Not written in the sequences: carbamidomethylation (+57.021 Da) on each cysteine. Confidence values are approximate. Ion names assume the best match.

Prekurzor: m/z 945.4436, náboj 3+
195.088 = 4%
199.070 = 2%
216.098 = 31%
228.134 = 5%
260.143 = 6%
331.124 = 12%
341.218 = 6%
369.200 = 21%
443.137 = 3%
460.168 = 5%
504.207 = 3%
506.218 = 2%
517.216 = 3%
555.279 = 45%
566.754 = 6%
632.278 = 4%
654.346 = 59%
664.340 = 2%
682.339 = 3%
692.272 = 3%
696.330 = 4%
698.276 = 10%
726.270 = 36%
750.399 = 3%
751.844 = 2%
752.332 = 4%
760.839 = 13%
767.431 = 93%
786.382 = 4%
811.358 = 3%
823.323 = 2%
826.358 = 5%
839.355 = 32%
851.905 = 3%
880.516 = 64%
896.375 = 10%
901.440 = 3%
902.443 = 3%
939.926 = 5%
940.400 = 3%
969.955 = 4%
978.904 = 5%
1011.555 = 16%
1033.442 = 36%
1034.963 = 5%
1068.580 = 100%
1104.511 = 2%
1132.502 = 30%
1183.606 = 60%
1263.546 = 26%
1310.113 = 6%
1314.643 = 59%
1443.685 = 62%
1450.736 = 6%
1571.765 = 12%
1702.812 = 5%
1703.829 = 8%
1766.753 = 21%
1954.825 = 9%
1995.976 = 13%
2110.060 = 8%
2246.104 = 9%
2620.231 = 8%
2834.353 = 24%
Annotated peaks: 369.200 [y3 +GHR]; 555.279 [y4 +W]; 654.346 [y5 +V]; 767.431 [y6 +I]; 880.516 [y7 +I]; 1011.555 [y8 +M]; 1068.580 [y9 +G]; 1183.606 [y10 +D]; 1314.643 [y11 +M]; 1443.685 [y12 +E]; 1571.765 [y13 +K]; 786.382 [y13++]; 1702.812 [y14 +M]; 851.905 [y14++]; 901.440 [y15++ +V]; 1995.976 [y17 +GH]; 2246.104 [y19 +HI]; 1310.113 [y22++ +DEE]; 216.098 [b2 +SQ]; 331.124 [b3 +D]; 460.168 [b4 +E]; 726.270 [b6 +EH]; 839.355 [b7 +I]; 896.375 [b8 +G]; 1033.442 [b9 +H]; 517.216 [b9++]; 1132.502 [b10 +V]; 566.754 [b10++]; 1263.546 [b11 +M]; 632.278 [b11++]; 696.330 [b12++ +K]; 760.839 [b13++ +E]; 826.358 [b14++ +M]; 1766.753 [b15 +D]; 1954.825 [b17 +GM]; 750.399 [y6-NH3]; 199.070 [b2-NH3]; 443.137 [b4-NH3]; 751.844 [b13-H2O++]; 752.332 [b13-NH3++]; 698.276 [a6]; 811.358 [a7]; 1104.511 [a10]; 195.088 [GH internal]; 260.143 [MK internal]; 1703.829 [y14 iso1]
Rank 1: SQDEEHIGHVMKEMDGMIIVWGHR (high, 99%)
Modified residues: none | Formula: C121H188N36O37S3 | Monoisotopic mass: 2833.3098 Da | Error: -0.3 ppm | Share of listed intensity explained: 91% | Bonds covered: 20 of 23 | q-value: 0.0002 | Species: Nitrososphaera viennensis | Order not shown by the fragments: S1-Q2, G22-R24

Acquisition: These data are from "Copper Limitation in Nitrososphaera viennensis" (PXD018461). Species sampled: Nitrososphaera viennensis EN76. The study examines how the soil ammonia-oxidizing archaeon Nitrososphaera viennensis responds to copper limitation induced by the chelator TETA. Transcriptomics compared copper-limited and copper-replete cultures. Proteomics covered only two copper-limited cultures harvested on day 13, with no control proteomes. Experimental condition: strain: EN76; material: cells; treatment: copper limitation (TETA chelator); time: 13 days; extract: TRIzol protein extract. The enzyme used for digestion was trypsin. The mass spectrometer used for acquisition was Q Exactive Plus. Fragments with a clear isotope pattern were recalculated as singly charged ions.